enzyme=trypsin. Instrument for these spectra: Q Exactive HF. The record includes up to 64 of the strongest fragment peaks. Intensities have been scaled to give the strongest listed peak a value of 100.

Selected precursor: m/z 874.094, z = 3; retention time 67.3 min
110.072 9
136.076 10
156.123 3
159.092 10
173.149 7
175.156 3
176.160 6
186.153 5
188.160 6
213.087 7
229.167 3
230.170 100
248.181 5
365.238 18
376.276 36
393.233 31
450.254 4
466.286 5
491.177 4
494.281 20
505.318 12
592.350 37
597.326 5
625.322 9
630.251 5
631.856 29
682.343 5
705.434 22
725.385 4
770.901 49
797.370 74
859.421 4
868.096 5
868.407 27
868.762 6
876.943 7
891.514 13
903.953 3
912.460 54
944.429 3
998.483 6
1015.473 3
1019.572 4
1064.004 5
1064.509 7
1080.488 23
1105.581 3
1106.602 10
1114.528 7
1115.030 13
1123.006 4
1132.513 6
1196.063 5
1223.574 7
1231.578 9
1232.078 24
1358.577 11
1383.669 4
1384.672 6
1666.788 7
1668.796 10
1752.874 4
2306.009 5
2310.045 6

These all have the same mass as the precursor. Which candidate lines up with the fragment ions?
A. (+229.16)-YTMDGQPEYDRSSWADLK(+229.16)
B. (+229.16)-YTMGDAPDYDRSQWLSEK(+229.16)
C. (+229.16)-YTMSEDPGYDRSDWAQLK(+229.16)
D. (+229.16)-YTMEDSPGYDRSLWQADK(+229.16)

Option B: (+229.16)-YTMGDAPDYDRSQWLSEK(+229.16).

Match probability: 99%
Peaks accounted for:
* 136.076 = Imm-Y
* 159.092 = Imm-W
* 213.087 = int. PD
* 230.170 = tag ion
* 365.238 = a1
* 376.276 = y1
* 393.233 = b1
* 466.286 = a2
* 491.177 = int. PDYD
* 494.281 = b2
* 505.318 = y2
* 592.350 = y3
* 597.326 = a3
* 625.322 = b3
* 631.856 = y8^2
* 682.343 = b4
* 705.434 = y4
* 770.901 = y10^2
* 797.370 = b5
* 868.096 = prec-H2O^3
* 868.407 = b6
* 876.943 = y12^2
* 891.514 = y5
* 903.953 = y13-NH3^2
* 912.460 = y13^2
* 998.483 = y15^2
* 1019.572 = y6
* 1064.004 = y16^2
* 1064.509 = y16^2 13C
* 1080.488 = b8
* 1106.602 = y7
* 1114.528 = y17^2
* 1115.030 = y17^2 13C
* 1123.006 = b17^2
* 1358.577 = b10
* 1752.874 = y12